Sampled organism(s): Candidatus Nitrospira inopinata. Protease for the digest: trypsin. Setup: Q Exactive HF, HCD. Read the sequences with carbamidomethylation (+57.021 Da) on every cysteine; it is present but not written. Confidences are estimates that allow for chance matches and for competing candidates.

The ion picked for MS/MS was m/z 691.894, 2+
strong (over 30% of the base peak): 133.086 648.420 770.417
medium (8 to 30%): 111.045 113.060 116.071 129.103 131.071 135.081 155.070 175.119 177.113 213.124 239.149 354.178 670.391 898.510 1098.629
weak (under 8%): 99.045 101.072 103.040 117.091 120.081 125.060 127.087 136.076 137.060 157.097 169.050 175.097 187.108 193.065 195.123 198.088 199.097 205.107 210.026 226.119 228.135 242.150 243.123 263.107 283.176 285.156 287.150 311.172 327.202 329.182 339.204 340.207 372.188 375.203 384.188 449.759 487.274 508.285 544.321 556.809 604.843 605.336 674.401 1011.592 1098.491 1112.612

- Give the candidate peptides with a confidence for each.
  [Carbamyl]-IQSLKPEQIQR 90%

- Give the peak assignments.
  101.072: imm. Q
129.103: a1
157.097: b1
175.119: y1
285.156: b2
311.172: int QSL-H2O
329.182: int QSL
354.178: b3-H2O
372.188: b3
449.759: y7++
544.321: y4
605.336: y10-NH3++
770.417: y6
898.510: y7
1011.592: y8
1098.629: y9

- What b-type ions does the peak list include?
  b1, b2 and b3.

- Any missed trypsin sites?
  None present.

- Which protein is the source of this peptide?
  Nitrite oxidoreductase, alpha subunit (nxrA, A0A0S4KRS1), residues 418 to 428.